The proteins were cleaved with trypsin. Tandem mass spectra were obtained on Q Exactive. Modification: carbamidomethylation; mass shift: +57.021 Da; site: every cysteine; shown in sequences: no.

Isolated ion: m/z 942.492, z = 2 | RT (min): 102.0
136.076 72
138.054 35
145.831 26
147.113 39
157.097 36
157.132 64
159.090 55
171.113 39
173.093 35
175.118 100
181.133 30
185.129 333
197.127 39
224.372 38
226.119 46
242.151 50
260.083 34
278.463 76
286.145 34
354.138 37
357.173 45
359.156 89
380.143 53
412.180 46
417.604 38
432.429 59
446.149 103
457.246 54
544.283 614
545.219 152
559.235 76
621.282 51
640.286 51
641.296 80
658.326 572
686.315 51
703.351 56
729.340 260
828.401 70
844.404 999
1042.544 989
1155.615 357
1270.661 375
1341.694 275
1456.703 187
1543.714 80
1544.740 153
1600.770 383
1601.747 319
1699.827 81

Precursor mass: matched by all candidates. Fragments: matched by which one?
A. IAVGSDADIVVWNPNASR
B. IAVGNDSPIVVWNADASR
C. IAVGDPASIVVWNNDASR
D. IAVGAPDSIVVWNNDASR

Answer: A
How many b and y ions does each candidate match? 13 for A, 4 for B, 4 for C and 4 for D.

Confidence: 0.90
Fragment matches: int(VG) 157.097, a2 157.132, Imm-W 159.090, int(AV) 171.113, y1 175.118, b2 185.129, int(VGSD) 359.156, y5 544.283, y6-NH3 641.296, y6 658.326, b8 729.340, y7 844.404, y9 1042.544, y10 1155.615, y11 1270.661, y12 1341.694, y13 1456.703, y15 1600.770, y16 1699.827